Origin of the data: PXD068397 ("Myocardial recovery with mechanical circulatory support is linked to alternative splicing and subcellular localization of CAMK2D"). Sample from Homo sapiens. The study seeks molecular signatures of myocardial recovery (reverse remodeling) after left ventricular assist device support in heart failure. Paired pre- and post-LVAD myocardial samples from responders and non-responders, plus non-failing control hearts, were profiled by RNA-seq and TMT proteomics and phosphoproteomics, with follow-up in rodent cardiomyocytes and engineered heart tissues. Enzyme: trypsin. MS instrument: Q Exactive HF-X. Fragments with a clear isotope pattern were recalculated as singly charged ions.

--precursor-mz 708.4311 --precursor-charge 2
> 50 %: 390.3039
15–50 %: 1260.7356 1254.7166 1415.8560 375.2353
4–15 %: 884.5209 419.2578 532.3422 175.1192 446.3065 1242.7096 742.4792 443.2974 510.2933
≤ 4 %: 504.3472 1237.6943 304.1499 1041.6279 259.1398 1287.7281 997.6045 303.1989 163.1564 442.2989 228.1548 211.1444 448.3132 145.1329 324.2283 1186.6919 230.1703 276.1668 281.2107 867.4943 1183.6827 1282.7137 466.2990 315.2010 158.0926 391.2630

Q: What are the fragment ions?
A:
175.1192,y1 +R
276.1668,y2 +T
375.2353,y3 +V
884.5209,y8
997.6045,y9 +I
419.2578,b1 +(+304.21)-N
532.3422,b2 +I
742.4792,b4 +PL
1041.6279,b7 +LAD
158.0926,y1-NH3
259.1398,y2-NH3
867.4943,y8-NH3
391.2630,a1
504.3472,a2
1415.8560,prec
324.2283,internal IPL
510.2933,internal PLLAD

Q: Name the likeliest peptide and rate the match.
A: (+304.21)-NIPLLADVTR
Match probability: 0.99